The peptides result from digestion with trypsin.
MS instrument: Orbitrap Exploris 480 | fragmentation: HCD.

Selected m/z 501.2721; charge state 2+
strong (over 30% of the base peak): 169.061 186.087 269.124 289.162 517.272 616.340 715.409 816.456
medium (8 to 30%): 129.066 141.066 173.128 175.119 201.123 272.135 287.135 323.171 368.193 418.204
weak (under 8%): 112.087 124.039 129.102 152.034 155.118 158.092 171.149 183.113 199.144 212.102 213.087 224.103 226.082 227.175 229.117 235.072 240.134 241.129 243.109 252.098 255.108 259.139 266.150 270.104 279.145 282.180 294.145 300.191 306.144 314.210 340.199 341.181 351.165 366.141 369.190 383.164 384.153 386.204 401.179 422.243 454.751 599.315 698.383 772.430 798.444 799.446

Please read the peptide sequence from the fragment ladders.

The neutral mass calculated from the precursor m/z 501.2721 and charge 2+ is 1000.530 Da.

Beginning at water plus a proton (19.018), read the y ions from the C-terminus:
y1 175.119: +156.101 = R
y2 289.162: +114.043 = N
y3 418.204: +129.042 = E
y4 517.272: +99.068 = V
y5 616.340: +99.068 = V
y6 715.409: +99.069 = V
y7 816.456: +101.047 = T
Taking the last y ion from MH+ leaves 185.08 = possibly A + N, or G + Q (order not shown)

The b-ion series, read from the N-terminus, with a start of 1.007 (one proton):
b2 186.087: +185.080 = possibly A + N, or G + Q (order not shown)
b3 287.135: +101.048 = T
b4 386.204: +99.069 = V

The steps fix (185.080 Da)TVVVENR, where a mass stands for residues that they leave open.

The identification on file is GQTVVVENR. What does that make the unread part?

Gap 185.080 -> GQ (185.080)
Its calculated mass is 1000.530 Da, and the precursor gives 1000.530.

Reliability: 0.99
Fragment ions:
- 112.09: imm(R-NH3)
- 158.09: a2
- 169.06: b2-NH3
- 171.15: int VV-CO
- 173.13: int TV-CO
- 175.12: y1
- 183.11: int TV-H2O
- 186.09: b2
- 199.14: int VV
- 201.12: int TV
- 229.12: int VE
- 259.14: y4++
- 269.12: b3-H2O
- 272.14: y2-NH3
- 282.18: int TVV-H2O
- 287.14: b3
- 289.16: y2
- 300.19: int TVV
- 368.19: b4-H2O
- 386.20: b4
- 401.18: y3-NH3
- 418.20: y3
- 517.27: y4
- 599.32: y5-NH3
- 616.34: y5
- 698.38: y6-NH3
- 715.41: y6
- 798.44: y7-H2O
- 816.46: y7